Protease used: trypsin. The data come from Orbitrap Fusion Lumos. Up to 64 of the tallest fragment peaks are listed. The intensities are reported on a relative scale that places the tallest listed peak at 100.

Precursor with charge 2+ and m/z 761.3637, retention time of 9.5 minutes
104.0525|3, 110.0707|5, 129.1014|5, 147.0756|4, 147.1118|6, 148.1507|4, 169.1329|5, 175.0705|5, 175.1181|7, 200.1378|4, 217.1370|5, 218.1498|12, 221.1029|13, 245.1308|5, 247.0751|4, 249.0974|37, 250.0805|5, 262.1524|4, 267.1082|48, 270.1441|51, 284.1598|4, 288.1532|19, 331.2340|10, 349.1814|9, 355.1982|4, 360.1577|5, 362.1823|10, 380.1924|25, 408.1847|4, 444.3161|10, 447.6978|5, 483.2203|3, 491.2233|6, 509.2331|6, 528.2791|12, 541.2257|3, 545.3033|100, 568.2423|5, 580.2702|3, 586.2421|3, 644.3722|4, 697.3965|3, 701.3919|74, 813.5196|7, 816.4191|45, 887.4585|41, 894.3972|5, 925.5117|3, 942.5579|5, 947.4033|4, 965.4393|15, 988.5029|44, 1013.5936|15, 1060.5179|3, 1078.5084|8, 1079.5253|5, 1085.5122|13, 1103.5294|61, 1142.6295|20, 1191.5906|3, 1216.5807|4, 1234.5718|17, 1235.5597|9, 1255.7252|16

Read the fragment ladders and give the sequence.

The neutral mass is 1520.713 Da for the 2+ precursor at m/z 761.3637.

The y series is read from the C-terminus and starts from water plus a proton (19.018):
y1 175.1181: +156.1003 = R
y2 262.1524: +87.0343 = S
y3 349.1814: +87.0290 = S
y5 545.3033: +196.1219 = a gap that fits P + V (order open)
y6 644.3722: +99.0689 = V
y7 701.3919: +57.0197 = G
y8 816.4191: +115.0272 = D
y9 887.4585: +71.0394 = A
y10 988.5029: +101.0444 = T
y11 1103.5294: +115.0265 = D
y12 1234.5718: +131.0424 = M
Gap from the last y ion to MH+: 287.15 = a gap that fits M + R (order open)

b series, reading in from the N-terminus, initial value a proton (1.007):
b2 175.0705: +174.0632 = a mass that would fit S + S
b3 288.1532: +113.0827 = L/I

Partial sequence: [174.0632]LMDTADGV[196.1219]SSR. I and L are not distinguished.

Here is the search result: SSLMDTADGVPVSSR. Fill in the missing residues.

174.0632 = SS (calculated 174.064)
196.1219 = PV (calculated 196.121)
The whole peptide comes to 1520.714 Da, against 1520.713 measured.

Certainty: 99%
Peak annotations:
- Imm-M, 104.0525
- a_2, 147.0756
- b_2, 175.0705
- y_1, 175.1181
- LM-CO internal, 217.1370
- LM internal, 245.1308
- MD internal, 247.0751
- y_2, 262.1524
- b_3-H2O, 270.1441
- PVS internal, 284.1598
- b_3, 288.1532
- y_3, 349.1814
- LMD internal, 360.1577
- y_5-NH3, 528.2791
- y_5, 545.3033
- y_6, 644.3722
- y_7, 701.3919
- y_8, 816.4191
- y_9, 887.4585
- y_10, 988.5029
- y_11-H2O, 1085.5122
- y_11, 1103.5294
- y_12, 1234.5718